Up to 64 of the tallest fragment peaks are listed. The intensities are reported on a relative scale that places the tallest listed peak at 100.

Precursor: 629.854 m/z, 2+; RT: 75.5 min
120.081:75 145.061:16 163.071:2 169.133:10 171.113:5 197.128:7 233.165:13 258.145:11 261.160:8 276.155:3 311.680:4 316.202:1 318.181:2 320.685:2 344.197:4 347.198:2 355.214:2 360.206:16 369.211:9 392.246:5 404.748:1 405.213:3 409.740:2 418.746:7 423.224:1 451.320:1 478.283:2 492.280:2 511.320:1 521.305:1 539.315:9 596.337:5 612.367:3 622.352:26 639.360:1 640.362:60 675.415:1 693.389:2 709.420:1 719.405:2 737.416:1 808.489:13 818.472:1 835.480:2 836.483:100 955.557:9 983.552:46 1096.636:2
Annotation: 836.48 (b5), 120.08 (immonium F), 640.36 (b3), 983.55 (b6), 622.35 (b3-18), 145.06 (y2-18), 233.17 (FL-28 internal), 808.49 (a5), 258.15 (y3-18), 169.13 (PV-28 internal), 955.56 (a6), 539.32 (b2), 261.16 (FL internal), 197.13 (PV internal), 171.11 (LG internal), 392.25 (b1), 344.20 (PVF internal), 612.37 (a3), 276.16 (y3), 405.21 (y4-18), 1096.64 (b7), 163.07 (y2), 318.18 (FLG internal), 719.41 (b4-18), 737.42 (b4), 511.32 (a2), 818.47 (b5-18), 521.31 (b2-18), 423.22 (y4), 709.42 (a4)
Sequence: (+304.21)-SFTPVFLGS - 0.99
Calculated mass: 1257.6930 Da
Precursor neutral mass: 1257.693 Da
Termini: one end was not made by the enzyme

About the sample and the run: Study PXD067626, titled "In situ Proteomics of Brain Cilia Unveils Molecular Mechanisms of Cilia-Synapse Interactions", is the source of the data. Source species: Mus musculus. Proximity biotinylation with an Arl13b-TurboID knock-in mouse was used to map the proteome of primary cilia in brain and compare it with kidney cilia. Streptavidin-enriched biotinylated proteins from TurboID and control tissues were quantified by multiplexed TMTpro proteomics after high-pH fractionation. Conditions of this sample: extract: streptavidin-enriched biotinylated proteins; fraction: fraction 9. Protease for the digest: trypsin. The data were collected using HCD fragmentation.